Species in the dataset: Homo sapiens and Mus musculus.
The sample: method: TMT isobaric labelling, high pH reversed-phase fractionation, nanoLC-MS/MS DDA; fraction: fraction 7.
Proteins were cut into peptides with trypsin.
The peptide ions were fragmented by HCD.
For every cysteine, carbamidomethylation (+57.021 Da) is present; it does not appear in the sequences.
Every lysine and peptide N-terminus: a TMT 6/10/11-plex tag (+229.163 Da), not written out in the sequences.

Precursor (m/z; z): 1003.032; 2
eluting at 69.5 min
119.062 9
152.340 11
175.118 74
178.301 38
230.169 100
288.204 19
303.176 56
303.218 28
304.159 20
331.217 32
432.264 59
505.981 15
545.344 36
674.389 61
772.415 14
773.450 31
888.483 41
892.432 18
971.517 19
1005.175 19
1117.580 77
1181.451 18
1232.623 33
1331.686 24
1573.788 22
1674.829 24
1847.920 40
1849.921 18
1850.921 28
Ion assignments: [(175.118, "y1"), (304.159, "y2"), (1117.580, "y10"), (1232.623, "y11"), (1331.686, "y12"), (1573.788, "y14"), (1674.829, "y15"), (331.217, "b1"), (432.264, "b2"), (545.344, "b3"), (674.389, "b4"), (773.450, "b5"), (888.483, "b6"), (971.517, "b7-H2O"), (303.218, "a1"), (230.169, "whole tag")]
Hits:
1. TTLQ[Deamidated]VDTLNTELAAER, 99%
PTMs: deamidation on Q4; Monoisotopic mass: 2004.0578 Da; Matched intensity: 69%; Protein: Myosin-10 (Myh10, Q61879); Order not shown by the fragments: T7-A14